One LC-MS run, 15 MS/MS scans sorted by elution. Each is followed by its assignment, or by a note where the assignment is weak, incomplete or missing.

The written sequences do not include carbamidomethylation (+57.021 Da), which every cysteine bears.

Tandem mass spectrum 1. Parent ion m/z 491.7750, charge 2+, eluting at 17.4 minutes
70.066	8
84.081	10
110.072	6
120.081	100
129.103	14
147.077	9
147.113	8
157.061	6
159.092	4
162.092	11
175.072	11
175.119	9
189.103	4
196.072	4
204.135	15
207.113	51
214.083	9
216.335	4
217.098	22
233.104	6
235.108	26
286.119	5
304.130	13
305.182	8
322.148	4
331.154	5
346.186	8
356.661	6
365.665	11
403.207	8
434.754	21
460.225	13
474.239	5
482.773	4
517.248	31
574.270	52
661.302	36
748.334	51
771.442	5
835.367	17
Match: GGPGGSAKPVR [probable, 90%]
Backbone bonds with an ion: 3 of 10 | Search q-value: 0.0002 | From protein: Dipeptidyl peptidase IV (Esi_0282_0006, D7FUX6) | Order not shown by the fragments: G4-V10
Peaks accounted for:
imm. P	70.066
imm. K-NH3	84.081
y1	175.119
b9-H2O^2	346.186
y9^2	434.754
p-H2O^2	482.773
y8	771.442
Probable second peptide in the scan: FSSSGGGGGGGR, charge 2, m/z 491.72; its peaks: b2 235.108, y5 403.207, y6 460.225, y7 517.248, y8 574.270, y9 661.302, y10 748.334, y11 835.367

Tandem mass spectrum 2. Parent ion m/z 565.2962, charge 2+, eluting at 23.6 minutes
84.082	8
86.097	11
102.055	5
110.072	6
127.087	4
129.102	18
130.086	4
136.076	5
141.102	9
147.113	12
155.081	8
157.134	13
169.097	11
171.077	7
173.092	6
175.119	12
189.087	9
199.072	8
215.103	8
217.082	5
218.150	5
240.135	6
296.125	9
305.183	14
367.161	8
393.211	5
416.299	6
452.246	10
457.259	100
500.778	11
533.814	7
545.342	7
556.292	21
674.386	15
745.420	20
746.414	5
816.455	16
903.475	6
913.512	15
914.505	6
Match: ESPAAEELRK [secure, 99%]
Backbone bonds with an ion: 8 of 9 | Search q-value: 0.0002 | From protein: histidine--tRNA ligase (HISRS, D7G621) | Order not shown by the fragments: L8-R9
Peaks accounted for:
imm. K-NH3	84.082
imm. L/I	86.097
a1	102.055
y1-H2O	129.102
y1-NH3	130.086
int PA-CO	141.102
y1	147.113
int PA	169.097
a2	189.087
b2-H2O	199.072
b2	217.082
int PAA	240.135
b3-H2O	296.125
b4-H2O	367.161
y3	416.299
y8^2	457.259
y9^2	500.778
y4	545.342
p-H2O^2	556.292
y5	674.386
y6	745.420
y7	816.455
y8	913.512

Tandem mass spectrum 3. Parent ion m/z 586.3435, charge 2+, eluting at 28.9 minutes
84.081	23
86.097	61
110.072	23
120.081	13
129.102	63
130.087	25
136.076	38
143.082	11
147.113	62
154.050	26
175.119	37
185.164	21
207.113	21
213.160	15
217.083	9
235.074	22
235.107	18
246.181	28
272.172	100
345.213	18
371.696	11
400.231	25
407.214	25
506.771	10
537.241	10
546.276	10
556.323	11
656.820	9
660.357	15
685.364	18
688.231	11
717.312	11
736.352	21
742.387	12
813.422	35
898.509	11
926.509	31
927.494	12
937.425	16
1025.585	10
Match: RITGAENALVK [probable, 90%]
Backbone bonds with an ion: 4 of 10 | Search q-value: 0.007 | From protein: HECT domain-containing protein (Esi_0112_0034, D8LCZ5) | Order not shown by the fragments: R1-N7
Peaks accounted for:
imm. K-NH3	84.081
imm. L/I	86.097
y1-H2O	129.102
y1-NH3	130.087
y1	147.113
y2	246.181
b7^2	371.696
b8^2	407.214
b7	742.387
b8	813.422
a9	898.509
b9	926.509
b10	1025.585

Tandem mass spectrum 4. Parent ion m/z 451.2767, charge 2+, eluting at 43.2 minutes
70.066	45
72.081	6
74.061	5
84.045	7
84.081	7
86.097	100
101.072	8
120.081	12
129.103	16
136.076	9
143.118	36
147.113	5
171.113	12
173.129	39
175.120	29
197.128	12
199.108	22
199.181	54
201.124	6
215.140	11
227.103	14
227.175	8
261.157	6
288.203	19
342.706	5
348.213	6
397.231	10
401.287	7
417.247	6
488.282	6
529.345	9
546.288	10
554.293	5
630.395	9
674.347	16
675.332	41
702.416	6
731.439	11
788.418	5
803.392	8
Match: GLTTQIIR [secure, 99%]
Backbone bonds with an ion: 6 of 7 | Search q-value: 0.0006 | From protein: Large ribosomal subunit protein bL17c (Esi_0063_0061, D7G590) | Order not shown by the fragments: G1-L2
Peaks accounted for:
imm. T	74.061
imm. Q-NH3	84.045
imm. L/I	86.097
imm. Q	101.072
a2	143.118
b2	171.113
y1	175.120
y2	288.203
y3	401.287
y4	529.345
y5	630.395
y6	731.439

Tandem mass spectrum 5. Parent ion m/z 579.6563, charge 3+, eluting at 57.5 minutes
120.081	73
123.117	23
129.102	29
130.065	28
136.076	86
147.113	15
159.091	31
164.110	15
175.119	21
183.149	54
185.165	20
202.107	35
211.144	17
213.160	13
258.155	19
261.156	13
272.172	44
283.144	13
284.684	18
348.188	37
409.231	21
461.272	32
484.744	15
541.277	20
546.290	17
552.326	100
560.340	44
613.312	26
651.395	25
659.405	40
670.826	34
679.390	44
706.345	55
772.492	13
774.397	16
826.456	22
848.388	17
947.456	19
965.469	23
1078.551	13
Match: IDSTHAGPSVLVVISNK [probable, 90%]
Backbone bonds with an ion: 7 of 16 | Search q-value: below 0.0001 | From protein: COX4 neighbour (Esi_0004_0061, D8LMA2) | Order not shown by the fragments: I1-V10
Peaks accounted for:
y1-H2O	129.102
y1	147.113
y2	261.156
y3	348.188
y4	461.272
y5	560.340
y6	659.405
y7	772.492
b9-H2O	848.388
b10-H2O	947.456
b10	965.469
b11	1078.551

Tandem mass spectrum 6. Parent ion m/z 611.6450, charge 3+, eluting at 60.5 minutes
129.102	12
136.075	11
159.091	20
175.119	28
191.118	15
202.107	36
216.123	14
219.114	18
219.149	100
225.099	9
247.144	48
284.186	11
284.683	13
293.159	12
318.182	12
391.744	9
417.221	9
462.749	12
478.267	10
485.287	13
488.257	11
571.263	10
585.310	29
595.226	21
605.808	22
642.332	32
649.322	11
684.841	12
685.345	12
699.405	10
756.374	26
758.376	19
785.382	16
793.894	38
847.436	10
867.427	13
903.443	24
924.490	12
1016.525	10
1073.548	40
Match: VFAFASHGLFNGPANQR [secure, 99%]
Backbone bonds with an ion: 15 of 16 | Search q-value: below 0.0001 | From protein: ribose-phosphate diphosphokinase (Esi_0252_0005, D7FTL1) | Order not shown by the fragments: N15-Q16
Peaks accounted for:
y1	175.119
int FA-CO	191.118
int FA	219.114
a2	219.149
int SH	225.099
b2	247.144
y5^2	293.159
b3	318.182
y3	417.221
y4	488.257
y5	585.310
y11^2	605.808
y6	642.332
y12^2	649.322
y13^2	684.841
y13^2 13C	685.345
y7	756.374
y14^2	758.376
y15-NH3^2	785.382
y15^2	793.894
y16^2	867.427
y8	903.443
y9	1016.525
y10	1073.548

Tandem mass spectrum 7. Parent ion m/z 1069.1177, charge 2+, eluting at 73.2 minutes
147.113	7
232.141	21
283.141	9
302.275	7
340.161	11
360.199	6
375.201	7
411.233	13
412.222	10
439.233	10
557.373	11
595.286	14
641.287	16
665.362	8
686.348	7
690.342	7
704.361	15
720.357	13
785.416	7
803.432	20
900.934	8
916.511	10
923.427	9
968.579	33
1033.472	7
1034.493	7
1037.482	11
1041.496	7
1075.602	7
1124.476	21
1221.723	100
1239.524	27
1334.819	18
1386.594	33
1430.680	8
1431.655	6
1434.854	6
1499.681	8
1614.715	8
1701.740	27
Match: LGVFASEVIPGVPGEKPVTIK [probable, 90%]
Backbone bonds with an ion: 6 of 20 | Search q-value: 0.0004 | From protein: Dihydrolipoamide dehydrogenase (GCSL, D8LL48) | Order not shown by the fragments: L1-E7, P10-V12, P13-K16, P17-I20
Peaks accounted for:
y1	147.113
int GVFA	375.201
int PGEK	412.222
y5	557.373
b7-H2O	686.348
b7	704.361
b8-H2O	785.416
b8	803.432
b9	916.511
y9	968.579
y12	1221.723
y13	1334.819

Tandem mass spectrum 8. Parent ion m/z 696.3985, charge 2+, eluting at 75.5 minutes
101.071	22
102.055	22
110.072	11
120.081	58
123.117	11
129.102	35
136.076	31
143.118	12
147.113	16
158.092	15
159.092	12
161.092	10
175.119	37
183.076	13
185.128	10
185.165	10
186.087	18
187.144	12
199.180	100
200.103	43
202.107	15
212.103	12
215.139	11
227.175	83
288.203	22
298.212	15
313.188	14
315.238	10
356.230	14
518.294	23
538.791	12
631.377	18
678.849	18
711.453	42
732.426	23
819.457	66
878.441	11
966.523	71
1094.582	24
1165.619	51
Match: LLAQFSTLTELR [secure, 99%]
Backbone bonds with an ion: 9 of 11 | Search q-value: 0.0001 | From protein: Bulb-type lectin domain-containing protein (Esi_0117_0045, D7FI44) | Order not shown by the fragments: T9-E10
Peaks accounted for:
imm. Q	101.071
imm. E	102.055
imm. F	120.081
y1-NH3	158.092
y1	175.119
int LA	185.128
int TL-CO	187.144
a2	199.180
int AQ	200.103
int TL	215.139
b2	227.175
y2	288.203
b3	298.212
int LAQ	313.188
y4	518.294
y9-H2O^2	538.791
y5	631.377
y6	732.426
y7	819.457
y8	966.523
y9	1094.582
y10	1165.619

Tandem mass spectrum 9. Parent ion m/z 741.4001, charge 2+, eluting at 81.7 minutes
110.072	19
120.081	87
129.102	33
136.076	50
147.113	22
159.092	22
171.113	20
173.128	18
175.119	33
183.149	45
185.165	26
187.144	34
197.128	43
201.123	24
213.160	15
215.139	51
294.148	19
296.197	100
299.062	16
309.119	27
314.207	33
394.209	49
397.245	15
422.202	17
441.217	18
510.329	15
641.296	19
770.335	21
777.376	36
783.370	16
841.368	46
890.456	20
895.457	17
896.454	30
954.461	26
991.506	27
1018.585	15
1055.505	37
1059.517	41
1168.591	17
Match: LTVLTIAEAEFM[+15.9949]K [secure, 99%]
Backbone bonds with an ion: 10 of 12 | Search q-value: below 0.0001 | From protein: GDP-mannose 6-dehydrogenase (ALGD2, D7FM80) | Order not shown by the fragments: L1-T2, A9-E10
Peaks accounted for:
imm. F	120.081
y1-H2O	129.102
y1	147.113
int TV-CO	173.128
int VL-CO	185.165
a2	187.144
b2-H2O	197.128
int TV	201.123
int VL	213.160
b2	215.139
y2	294.148
b3-H2O	296.197
b3	314.207
y3	441.217
b5-H2O	510.329
y5	641.296
y6	770.335
y7-CH4SO	777.376
y7	841.368
y8-CH4SO	890.456
y8	954.461
y9-CH4SO	991.506
y9	1055.505
y10	1168.591

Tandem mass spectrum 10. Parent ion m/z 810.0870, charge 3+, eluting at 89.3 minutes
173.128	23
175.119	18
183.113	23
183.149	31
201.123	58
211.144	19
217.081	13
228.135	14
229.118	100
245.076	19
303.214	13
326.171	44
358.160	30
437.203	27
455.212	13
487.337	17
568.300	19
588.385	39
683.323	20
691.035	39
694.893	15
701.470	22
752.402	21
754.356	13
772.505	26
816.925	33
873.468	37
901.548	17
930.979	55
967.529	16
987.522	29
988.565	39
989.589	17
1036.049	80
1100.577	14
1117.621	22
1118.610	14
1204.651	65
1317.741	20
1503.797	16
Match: LDEPLDLEDALSESEALTAIRK [secure, 99%]
Backbone bonds with an ion: 18 of 21 | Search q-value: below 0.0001 | From protein: Glycine cleavage system P protein (Esi_0221_0023, D7FRW0) | Order not shown by the fragments: L1-D2, A19-I20, R21-K22
Peaks accounted for:
int PL-CO	183.149
a2	201.123
int PL	211.144
int SE	217.081
b2	229.118
int DE	245.076
y2	303.214
int PLD	326.171
b3	358.160
b4-H2O	437.203
b4	455.212
y4	487.337
b5	568.300
y5	588.385
b6	683.323
y19^3	691.035
y13^2	694.893
y6	701.470
y14^2	752.402
y7	772.505
y15^2	816.925
y16^2	873.468
y8	901.548
y17^2	930.979
y18^2	987.522
y9	988.565
y19^2	1036.049
y20^2	1100.577
y10	1117.621
y11	1204.651
y12	1317.741
y14	1503.797

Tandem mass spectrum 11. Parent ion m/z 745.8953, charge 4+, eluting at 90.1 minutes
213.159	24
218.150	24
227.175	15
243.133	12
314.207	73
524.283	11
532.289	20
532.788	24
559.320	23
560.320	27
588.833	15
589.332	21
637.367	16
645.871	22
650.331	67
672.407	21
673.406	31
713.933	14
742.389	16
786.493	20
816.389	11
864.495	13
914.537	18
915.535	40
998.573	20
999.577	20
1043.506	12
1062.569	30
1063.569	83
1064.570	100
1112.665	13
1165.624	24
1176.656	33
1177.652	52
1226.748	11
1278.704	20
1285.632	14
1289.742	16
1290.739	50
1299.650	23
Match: IPPGADVEYTLELVALPGKEEDIVEQR [uncertain, 60%]
Peaks accounted for:
y11^2	650.331
y13^2	742.389
b10	1043.506
b12	1285.632
y11	1299.650

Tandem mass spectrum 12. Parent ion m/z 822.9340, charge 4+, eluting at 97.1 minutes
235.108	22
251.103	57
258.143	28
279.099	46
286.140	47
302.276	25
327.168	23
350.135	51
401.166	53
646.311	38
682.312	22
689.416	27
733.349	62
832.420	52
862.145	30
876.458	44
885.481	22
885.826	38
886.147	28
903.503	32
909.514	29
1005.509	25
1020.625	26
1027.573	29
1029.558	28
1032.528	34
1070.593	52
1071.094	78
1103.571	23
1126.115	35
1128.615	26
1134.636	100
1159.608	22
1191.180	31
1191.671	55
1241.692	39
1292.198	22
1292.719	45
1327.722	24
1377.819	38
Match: DGIDYAATTIQSNYERIPFLFTVKDLVAK [probable, 90%]
Backbone bonds with an ion: 10 of 28 | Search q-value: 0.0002 | From protein: Manganese stabilising protein (PsbO, D8LG03) | Order not shown by the fragments: D1-I3, Y5-A6, S12-I17, P18-L20, F21-K29
Peaks accounted for:
a3	258.143
b3	286.140
int DYA	350.135
b4	401.166
y12^2	689.416
y23^3	885.481
y9	1020.625
y18^2	1070.593
y18^2 13C	1071.094
y19-NH3^2	1126.115
y19^2	1134.636
y20^2	1191.180
y21^2	1241.692
y22^2	1292.198
y23^2	1327.722
y12	1377.819

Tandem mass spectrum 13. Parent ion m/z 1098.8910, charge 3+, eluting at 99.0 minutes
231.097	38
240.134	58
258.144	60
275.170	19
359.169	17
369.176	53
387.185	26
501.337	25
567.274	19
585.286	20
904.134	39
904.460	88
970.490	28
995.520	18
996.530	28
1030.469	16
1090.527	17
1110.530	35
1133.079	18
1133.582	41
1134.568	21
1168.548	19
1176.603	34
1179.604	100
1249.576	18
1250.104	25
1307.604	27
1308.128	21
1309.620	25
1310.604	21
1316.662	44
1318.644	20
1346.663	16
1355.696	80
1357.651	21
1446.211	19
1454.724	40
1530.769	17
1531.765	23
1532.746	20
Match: GVTEPTPNFSAGFGAAFLTLHPTMYADLLQK [probable, 90%]
Backbone bonds with an ion: 10 of 30 | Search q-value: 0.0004 | From protein: phosphoenolpyruvate carboxykinase (ATP) (Esi_0035_0144, D7FYY3) | Order not shown by the fragments: G1-T3, P5-T6, P7-F9, A11-F13, G14-L20, P22-D27, Q30-K31
Peaks accounted for:
int TE	231.097
b3-H2O	240.134
b3	258.144
y2	275.170
int PNF	359.169
b4-H2O	369.176
b4	387.185
y4	501.337
b6-H2O	567.274
b6	585.286
y18^2	995.520
b10	1030.469
y21^2	1133.079
y21^2 13C	1133.582
y22^2	1176.603
y10	1179.604
y11	1316.662
y25-H2O^2	1346.663
y25^2	1355.696
y27-NH3^2	1446.211
y27^2	1454.724

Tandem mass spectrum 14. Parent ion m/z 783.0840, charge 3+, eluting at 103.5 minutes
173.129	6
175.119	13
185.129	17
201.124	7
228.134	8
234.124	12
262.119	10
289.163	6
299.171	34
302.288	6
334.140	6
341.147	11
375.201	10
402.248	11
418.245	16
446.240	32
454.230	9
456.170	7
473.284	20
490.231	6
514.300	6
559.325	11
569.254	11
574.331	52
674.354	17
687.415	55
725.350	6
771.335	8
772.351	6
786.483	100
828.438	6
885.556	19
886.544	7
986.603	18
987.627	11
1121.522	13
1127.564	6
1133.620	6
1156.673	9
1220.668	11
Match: ALNFIDPENLSM[+15.9949]TVVLTALNR [secure, 99%]
Backbone bonds with an ion: 15 of 20 | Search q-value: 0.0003 | From protein: Amine oxidase (PDS, D8LPN3) | Order not shown by the fragments: A1-L2, P7-L10, S11-M12
Peaks accounted for:
int LS-CO	173.129
y1	175.119
b2	185.129
int LS	201.124
int LN	228.134
int NF-CO	234.124
int NF	262.119
y2	289.163
b3	299.171
int PEN	341.147
int LNF	375.201
y3	402.248
a4	418.245
b4	446.240
int PENL	454.230
int DPEN	456.170
y4	473.284
int NFID	490.231
b5	559.325
y5	574.331
b6	674.354
y6	687.415
y7	786.483
y15-H2O^2	828.438
y8	885.556
y9	986.603
b10	1127.564
y11-CH4SO	1156.673
y11	1220.668

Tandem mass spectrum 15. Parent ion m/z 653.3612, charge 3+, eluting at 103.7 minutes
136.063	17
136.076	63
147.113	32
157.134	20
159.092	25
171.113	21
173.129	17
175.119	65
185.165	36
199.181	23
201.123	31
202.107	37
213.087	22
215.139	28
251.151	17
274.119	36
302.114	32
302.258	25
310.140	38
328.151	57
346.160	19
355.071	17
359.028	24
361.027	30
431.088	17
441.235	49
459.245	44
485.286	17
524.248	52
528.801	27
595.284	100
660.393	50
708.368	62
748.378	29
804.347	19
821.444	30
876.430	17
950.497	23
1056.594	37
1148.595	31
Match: [+42.0106]-TTTLLVGSSPDALATELVK [probable, 90%]
Backbone bonds with an ion: 5 of 18 | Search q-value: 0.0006 | From protein: 6-phosphogluconolactonase (Esi_0024_0099, D8LJ68) | Order not shown by the fragments: T1-T3, L5-S9, P10-L13, A14-V18
Peaks accounted for:
y1	147.113
b3-H2O	328.151
b3	346.160
b4-H2O	441.235
b4	459.245
y10^2	528.801
y6	660.393
y10	1056.594

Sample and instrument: Sample source (organism): Ectocarpus siliculosus. Experimental condition: strain: Ec32; material: histones from isolated nuclei; extract: acid-extracted histones, SDS-PAGE gel band, protease digest. Protease used: trypsin. Instrument: Q Exactive HF-X; fragmentation: HCD.